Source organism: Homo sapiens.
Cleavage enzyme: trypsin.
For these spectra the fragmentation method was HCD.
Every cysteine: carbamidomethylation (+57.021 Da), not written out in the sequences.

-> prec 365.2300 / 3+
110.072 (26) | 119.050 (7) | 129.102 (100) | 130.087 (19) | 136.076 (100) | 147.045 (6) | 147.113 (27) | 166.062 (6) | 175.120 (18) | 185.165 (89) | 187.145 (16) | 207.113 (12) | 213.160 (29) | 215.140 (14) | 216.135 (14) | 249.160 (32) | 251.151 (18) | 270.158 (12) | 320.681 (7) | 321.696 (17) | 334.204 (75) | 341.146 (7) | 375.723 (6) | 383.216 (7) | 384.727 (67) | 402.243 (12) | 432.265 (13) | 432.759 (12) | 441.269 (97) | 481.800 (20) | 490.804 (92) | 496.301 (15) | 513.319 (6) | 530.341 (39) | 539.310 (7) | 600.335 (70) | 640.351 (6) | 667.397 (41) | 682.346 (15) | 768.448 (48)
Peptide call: IVLTHNRLK
Match probability: 0.90
Precursor error: -7.8 ppm | Intensity explained: 68% | Protein match: Protein Mis18-beta (OIP5, O43482) | Residues: 203-211 | Taxon: Homo sapiens | Observed mass: 1092.668 Da | Order not fixed by the main ion series: N6-L8
Peaks accounted for:
  110.072 imm(H)
  129.102 y(1)-H2O
  130.087 y(1)-NH3
  147.113 y(1)
  185.165 a(2)
  187.145 internal LT-CO
  213.160 b(2)
  215.140 internal LT
  334.204 y(5)^2+
  375.723 y(6)-H2O^2+
  384.727 y(6)^2+
  432.265 y(7)-H2O^2+
  432.759 y(7)-NH3^2+
  441.269 y(7)^2+
  481.800 y(8)-H2O^2+
  490.804 y(8)^2+
  513.319 y(4)-NH3
  530.341 y(4)
  667.397 y(5)
  768.448 y(6)